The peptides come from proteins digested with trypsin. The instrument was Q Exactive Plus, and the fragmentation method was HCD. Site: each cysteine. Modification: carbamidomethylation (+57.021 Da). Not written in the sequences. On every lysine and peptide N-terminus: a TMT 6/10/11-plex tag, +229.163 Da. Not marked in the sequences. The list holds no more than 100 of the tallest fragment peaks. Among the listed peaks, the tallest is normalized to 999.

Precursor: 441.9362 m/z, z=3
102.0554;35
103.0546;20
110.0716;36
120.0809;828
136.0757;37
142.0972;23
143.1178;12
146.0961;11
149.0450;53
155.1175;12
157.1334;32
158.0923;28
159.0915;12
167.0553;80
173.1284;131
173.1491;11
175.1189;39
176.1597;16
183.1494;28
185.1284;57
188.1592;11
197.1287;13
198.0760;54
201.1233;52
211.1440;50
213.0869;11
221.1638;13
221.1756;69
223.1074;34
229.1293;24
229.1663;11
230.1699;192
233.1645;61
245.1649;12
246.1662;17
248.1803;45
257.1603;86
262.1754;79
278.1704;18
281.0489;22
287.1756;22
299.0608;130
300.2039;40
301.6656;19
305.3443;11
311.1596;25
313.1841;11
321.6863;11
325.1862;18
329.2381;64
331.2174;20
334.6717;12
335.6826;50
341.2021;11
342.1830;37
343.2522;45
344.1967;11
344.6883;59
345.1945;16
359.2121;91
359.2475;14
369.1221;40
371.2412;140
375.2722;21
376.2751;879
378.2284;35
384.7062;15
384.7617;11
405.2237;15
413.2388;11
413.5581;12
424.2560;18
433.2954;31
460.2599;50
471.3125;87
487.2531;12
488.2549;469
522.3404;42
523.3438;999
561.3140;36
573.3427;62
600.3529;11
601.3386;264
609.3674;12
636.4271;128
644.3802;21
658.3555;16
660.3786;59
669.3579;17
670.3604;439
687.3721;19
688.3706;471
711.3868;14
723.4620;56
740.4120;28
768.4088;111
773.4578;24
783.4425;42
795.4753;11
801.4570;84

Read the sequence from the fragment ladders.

The precursor at m/z 441.9362, charge 3+, has a neutral mass of 1322.787 Da.

y series, C-terminal residue first, counted from water plus a proton (19.018):
y1 376.2751: +357.2573 = K(+229.16)
y2 523.3438: +147.0687 = F
y3 636.4271: +113.0833 = L/I
y4 723.4620: +87.0349 = S
From the end of the y ladder to the whole peptide (MH+): 600.33 = a gap that this step does not resolve

Reading the b ions from the N-terminus, with a proton (1.007) as the start:
b1 359.2121: +358.2048 = E with the terminal +229.16
b2 488.2549: +129.0428 = E
b3 601.3386: +113.0837 = L/I
b4 688.3706: +87.0320 = S
b5 801.4570: +113.0864 = L/I
(MH+ - H2O) less the final b ion: 504.33 = a gap consistent with F + K(+229.16)

matched_peptide = EEISLFK; calculated_mass = 1322.785 Da. Caveat: nothing in these steps tells L from I.

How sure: 0.99
Assigned peaks: immonium E at 102.0554, immonium F at 120.0809, internal IS-CO at 173.1284, internal IS at 201.1233, tag ion at 230.1699, y2++ at 262.1754, a1 at 331.2174, b1 at 359.2121, y1-NH3 at 359.2475, y1 at 376.2751, a2 at 460.2599, b2 at 488.2549, y2 at 523.3438, a3 at 573.3427, b3 at 601.3386, y3 at 636.4271, a4 at 660.3786, b4-H2O at 670.3604, b4 at 688.3706, y4 at 723.4620, a5 at 773.4578, b5-H2O at 783.4425, b5 at 801.4570